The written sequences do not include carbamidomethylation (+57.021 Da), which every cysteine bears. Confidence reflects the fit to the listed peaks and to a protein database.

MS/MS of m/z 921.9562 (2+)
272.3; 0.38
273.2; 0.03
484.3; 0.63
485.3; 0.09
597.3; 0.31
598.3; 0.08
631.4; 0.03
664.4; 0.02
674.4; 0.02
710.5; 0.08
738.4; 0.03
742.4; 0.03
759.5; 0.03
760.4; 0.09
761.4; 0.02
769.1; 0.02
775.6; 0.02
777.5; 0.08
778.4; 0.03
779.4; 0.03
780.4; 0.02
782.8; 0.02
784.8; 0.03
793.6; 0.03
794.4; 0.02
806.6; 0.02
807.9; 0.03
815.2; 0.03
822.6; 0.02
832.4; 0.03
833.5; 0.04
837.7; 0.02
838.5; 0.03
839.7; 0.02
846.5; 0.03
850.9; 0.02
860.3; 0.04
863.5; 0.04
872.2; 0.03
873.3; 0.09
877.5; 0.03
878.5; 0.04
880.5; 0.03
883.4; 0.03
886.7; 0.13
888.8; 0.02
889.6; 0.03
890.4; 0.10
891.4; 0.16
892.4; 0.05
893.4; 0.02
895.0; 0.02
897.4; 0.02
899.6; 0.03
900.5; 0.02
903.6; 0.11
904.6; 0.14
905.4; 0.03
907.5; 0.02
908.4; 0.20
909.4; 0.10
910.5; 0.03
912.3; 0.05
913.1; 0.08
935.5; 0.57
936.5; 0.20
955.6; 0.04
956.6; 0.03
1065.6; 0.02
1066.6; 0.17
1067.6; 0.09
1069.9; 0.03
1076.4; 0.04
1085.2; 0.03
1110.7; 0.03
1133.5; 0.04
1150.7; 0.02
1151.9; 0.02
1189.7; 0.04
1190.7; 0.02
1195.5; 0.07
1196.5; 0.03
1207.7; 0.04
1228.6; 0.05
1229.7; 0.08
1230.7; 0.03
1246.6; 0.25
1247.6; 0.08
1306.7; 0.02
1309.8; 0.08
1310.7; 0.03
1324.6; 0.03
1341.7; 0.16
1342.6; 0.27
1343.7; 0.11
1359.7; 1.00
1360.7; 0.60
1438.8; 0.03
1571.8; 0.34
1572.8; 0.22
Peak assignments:
272.3	y2
484.3	y4
597.3	y5
710.5	y6
838.5	y7
935.5	y8
1066.6	y9
1309.8	y11
777.5	b7
908.4	b8
1133.5	b10
1246.6	b11
1359.7	b12
1571.8	b14
631.4	b6-NH3
759.5	b7-H2O
760.4	b7-NH3
890.4	b8-H2O
891.4	b8-NH3
1228.6	b11-H2O
1341.7	b12-H2O
1342.6	b12-NH3
485.3	y4 isotope
761.4	b7-NH3 isotope
778.4	b7 isotope
892.4	b8-NH3 isotope
909.4	b8 isotope
936.5	y8 isotope
1067.6	y9 isotope
1247.6	b11 isotope
1310.7	y11 isotope
1343.7	b12-NH3 isotope
1360.7	b12 isotope
1572.8	b14 isotope
Interpretation: GLSFENEMPQLIPDPR
Certainty: 0.99
Elemental formula: C81H127N21O26S; Monoisotopic mass: 1841.8982 Da; Share of listed intensity explained: 73%; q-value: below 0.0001; Source protein: Fibropellin-1 (A0A8W8JHD7); Protein positions: 2637-2652

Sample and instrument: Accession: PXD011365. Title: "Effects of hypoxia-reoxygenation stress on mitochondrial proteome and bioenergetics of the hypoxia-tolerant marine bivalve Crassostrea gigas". The biological source of the sample is Magallana gigas. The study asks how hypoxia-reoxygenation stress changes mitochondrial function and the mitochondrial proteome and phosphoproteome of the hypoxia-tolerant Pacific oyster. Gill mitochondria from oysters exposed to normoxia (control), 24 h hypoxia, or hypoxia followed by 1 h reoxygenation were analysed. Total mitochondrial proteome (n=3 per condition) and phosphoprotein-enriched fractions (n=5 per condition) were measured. The sample: material: gill mitochondria; extract: phosphoprotein-enriched mitochondrial proteins. The protease here was trypsin. Fragment tolerance: 0.5 m/z.